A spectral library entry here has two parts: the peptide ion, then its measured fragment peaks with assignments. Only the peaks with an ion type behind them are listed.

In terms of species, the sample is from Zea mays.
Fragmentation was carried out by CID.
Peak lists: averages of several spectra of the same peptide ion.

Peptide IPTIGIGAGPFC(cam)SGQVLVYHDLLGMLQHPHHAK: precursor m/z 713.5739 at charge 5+
482.289 14 b5
589.312 22 y5
595.372 14 b6
652.391 20 b7
670.346 13 y17+++
703.368 13 y18+++
723.429 22 b8
726.371 11 y6
762.443 10 b9-H2O
765.061 14 y20+++
780.451 100 b9
794.071 23 y21+++
817.409 13 y14++
896.442 10 y23+++
898.940 16 y15++
899.443 20 y15++ M+1
948.471 17 y16++
1005.018 19 y17++
1024.569 19 b11
1054.552 11 y18++
ID confidence: 0.99

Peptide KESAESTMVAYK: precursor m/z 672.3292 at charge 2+
240.130 18 b2-H2O
258.139 9 b2
310.171 36 y2
345.170 10 b3
381.206 38 y3
416.206 13 b4
480.274 19 y4
482.218 11 b9++
517.735 10 b10++
545.247 21 b5
611.313 14 y5
632.279 9 b6
663.314 36 parent-H2O++
663.807 100 parent-NH3++
712.359 17 y6
715.313 11 b7-H2O
733.323 21 b7
799.390 44 y7
846.355 10 b8-H2O
847.346 8 b8-NH3
864.363 40 b8
928.431 37 y8
935.431 9 a9
963.430 43 b9
999.467 28 y9
1016.460 9 b10-H2O
1034.468 59 b10
1086.498 86 y10
1197.531 21 b11
1215.540 44 y11
ID confidence: 0.99

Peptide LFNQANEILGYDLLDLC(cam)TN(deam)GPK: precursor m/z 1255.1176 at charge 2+
416.203 46 y4
517.255 39 y5
557.266 24 b5-NH3
574.290 47 b5
677.282 67 y6
688.331 23 b6
800.345 53 b7-NH3
817.374 68 b7
905.394 64 y8
913.434 39 b8-NH3
914.438 43 b8-NH3 M+1
930.455 100 b8
1018.473 32 y9
1026.515 30 b9-NH3
1043.541 84 b9
1131.551 42 y10
1246.583 82 y11
1263.626 27 b11
1466.676 42 y13
ID confidence: 0.99

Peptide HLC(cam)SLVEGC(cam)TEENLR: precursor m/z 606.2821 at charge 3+
288.198 15 y2
402.233 22 y3
411.172 10 b3
498.203 29 b4
513.265 15 y4-H2O
531.279 57 y4
583.294 29 a5
593.279 37 b5-H2O
611.286 89 b5
642.306 10 y5-H2O
660.323 79 y5
682.358 16 a6
710.355 71 b6
761.368 100 y6
839.410 25 b7
896.418 16 b8
903.398 9 y7-H2O
921.397 27 y7
978.417 64 y8
1107.460 35 y9
ID confidence: 0.99